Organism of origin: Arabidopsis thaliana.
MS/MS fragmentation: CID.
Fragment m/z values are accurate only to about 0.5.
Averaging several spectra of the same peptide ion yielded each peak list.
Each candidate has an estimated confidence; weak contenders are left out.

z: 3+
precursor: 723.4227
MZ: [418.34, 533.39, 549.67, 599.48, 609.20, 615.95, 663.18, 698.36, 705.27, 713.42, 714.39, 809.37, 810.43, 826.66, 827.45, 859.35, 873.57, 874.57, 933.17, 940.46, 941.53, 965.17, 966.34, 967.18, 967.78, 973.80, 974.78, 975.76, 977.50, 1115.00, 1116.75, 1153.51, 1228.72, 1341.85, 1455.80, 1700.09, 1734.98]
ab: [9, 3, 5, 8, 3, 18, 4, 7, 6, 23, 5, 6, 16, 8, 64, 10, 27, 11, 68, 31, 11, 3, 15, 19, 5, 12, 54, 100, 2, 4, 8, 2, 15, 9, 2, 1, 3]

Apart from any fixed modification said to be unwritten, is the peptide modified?
Yes, the peptide carries an iTRAQ 8-plex tag on the N-terminus and an iTRAQ 8-plex tag on K13.

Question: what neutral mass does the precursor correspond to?
2167.246 Da, the result of (m/z minus 1.00728) times 3.

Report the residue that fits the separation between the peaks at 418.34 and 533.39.
Observed difference: 115.05. Matching residue: aspartate (D). Residue mass: 115.03.

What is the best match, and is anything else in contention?
(+304.21)-IDQVINQLLNDFK(+304.21) (0.99)

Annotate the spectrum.
713.42	y3
827.45	y4
940.46	y5
705.27	y9++
418.34	b1
533.39	b2
873.57	b5
1228.72	b8
1341.85	b9
1455.80	b10
859.35	b12++
810.43	y4-NH3
714.39	y3 isotope
874.57	b5 isotope
941.53	y5 isotope